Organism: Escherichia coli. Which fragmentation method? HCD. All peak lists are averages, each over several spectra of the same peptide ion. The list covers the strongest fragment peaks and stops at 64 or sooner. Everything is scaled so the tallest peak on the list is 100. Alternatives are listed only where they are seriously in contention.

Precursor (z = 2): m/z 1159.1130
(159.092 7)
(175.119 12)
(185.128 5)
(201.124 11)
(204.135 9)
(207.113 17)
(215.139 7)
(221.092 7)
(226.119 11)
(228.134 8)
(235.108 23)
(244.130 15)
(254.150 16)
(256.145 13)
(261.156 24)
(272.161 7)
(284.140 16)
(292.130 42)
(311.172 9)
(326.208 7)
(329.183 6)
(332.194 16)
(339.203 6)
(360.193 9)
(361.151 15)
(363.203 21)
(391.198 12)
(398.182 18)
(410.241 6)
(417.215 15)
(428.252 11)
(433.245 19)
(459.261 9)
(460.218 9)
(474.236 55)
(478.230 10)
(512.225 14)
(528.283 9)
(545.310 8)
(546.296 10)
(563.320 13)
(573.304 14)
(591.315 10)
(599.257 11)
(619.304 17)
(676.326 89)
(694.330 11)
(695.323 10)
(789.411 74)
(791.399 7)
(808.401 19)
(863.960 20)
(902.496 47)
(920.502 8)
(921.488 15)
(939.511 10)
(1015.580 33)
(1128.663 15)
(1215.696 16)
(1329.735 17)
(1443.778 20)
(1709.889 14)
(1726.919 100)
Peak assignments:
204.135,y2 +GK
261.156,y3 +G
332.194,y4 +A
433.245,y5 +T
619.304,y7 +GE
676.326,y8 +G
789.411,y9 +I
902.496,y10 +I
1015.580,y11 +L
1128.663,y12 +L
1215.696,y13 +S
1329.735,y14 +N
1443.778,y15 +N
1726.919,y17 +PW
863.960,y17++
920.502,y18++ +L
235.108,b2 +AY
292.130,b3 +G
391.198,b4 +V
478.230,b5 +S
591.315,b6 +L
244.130,y3-NH3
1709.889,y17-NH3
460.218,b5-H2O
573.304,b6-H2O
207.113,a2
363.203,a4
563.320,a6
201.124,int SL
221.092,int YG
228.134,int IGG
256.145,int PW-CO
284.140,int PW
398.182,int PWN
428.252,int NSLL
512.225,int PWNN
599.257,int PWNNS
159.092,immonium W
Putative peptide: AYGVSLPWNNSLLIIGGETAGGK (confidence 0.99)
Calculated monoisotopic mass: 2316.2114 Da
Bond coverage: 18 of 22
Protein: N-acetylneuraminate epimerase (nanM, P39371)
Location: 327-349
Protein's organism: Escherichia coli
Order not shown by the fragments: A1-Y2, P7-W8, G17-E18, G22-K23